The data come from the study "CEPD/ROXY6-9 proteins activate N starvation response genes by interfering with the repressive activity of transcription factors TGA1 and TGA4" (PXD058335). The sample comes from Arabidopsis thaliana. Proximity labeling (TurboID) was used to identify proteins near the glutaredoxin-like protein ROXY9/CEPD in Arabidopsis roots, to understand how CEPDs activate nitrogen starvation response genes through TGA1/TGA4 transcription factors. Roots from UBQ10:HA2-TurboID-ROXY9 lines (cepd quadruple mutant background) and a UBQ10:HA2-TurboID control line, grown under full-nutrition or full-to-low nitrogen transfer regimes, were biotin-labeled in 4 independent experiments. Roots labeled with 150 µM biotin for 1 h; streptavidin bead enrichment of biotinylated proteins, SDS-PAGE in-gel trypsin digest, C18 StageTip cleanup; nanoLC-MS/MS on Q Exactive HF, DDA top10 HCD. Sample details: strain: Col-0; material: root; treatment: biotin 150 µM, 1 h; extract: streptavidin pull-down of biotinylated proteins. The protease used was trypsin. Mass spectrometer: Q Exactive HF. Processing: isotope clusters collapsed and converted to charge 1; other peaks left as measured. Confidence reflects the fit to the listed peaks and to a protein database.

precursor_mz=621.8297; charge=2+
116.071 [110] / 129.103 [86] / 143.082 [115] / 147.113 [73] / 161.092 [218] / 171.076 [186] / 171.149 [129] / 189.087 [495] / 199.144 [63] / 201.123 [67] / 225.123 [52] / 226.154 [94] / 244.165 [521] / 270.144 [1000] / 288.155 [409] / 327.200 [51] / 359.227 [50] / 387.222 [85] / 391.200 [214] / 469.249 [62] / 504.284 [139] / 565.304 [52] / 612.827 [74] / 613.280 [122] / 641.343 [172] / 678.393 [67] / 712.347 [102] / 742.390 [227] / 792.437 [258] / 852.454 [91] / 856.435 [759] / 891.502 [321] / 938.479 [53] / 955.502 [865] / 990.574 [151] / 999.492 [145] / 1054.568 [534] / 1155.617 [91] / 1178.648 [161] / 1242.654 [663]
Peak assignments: 147.113 = y1+ +K | 244.165 = y2+ +P | 391.200 = y3+ +M(ox) | 504.284 = y4+ +L | 641.343 = y5+ +H | 742.390 = y6+ +T | 856.435 = y7+ +N | 955.502 = y8+ +V | 1054.568 = y9+ +V | 1155.617 = y10+ +T | 189.087 = b2+ +ST | 288.155 = b3+ +V | 387.222 = b4+ +V | 852.454 = b8+ | 999.492 = b9+ +M(ox) | 129.103 = y1-H2O+ | 226.154 = y2-H2O+ | 327.200 = y3-CH4SO+ | 678.393 = y6-CH4SO+ | 792.437 = y7-CH4SO+ | 891.502 = y8-CH4SO+ | 938.479 = y8-NH3+ | 469.249 = y8-H2O++ | 990.574 = y9-CH4SO+ | 171.076 = b2-H2O+ | 270.144 = b3-H2O+ | 161.092 = a2+ | 359.227 = a4+ | 612.827 = parent-H2O++ | 1242.654 = parent+ | 171.149 = int. VV-CO | 199.144 = int. VV | 201.123 = int. TV
Peptide: STVVNTHLM(ox)PK
Est. probability: 99%
Runners-up: nothing close
Modified residues: oxidation on M9 | Molecular formula: C53H91N15O17S | Calculated mass: 1241.6438 Da | Matched intensity: 92% | Cleavages seen: 10 of 10 | Precursor neutral mass: 1241.645 Da | Order not fixed by the main ion series: none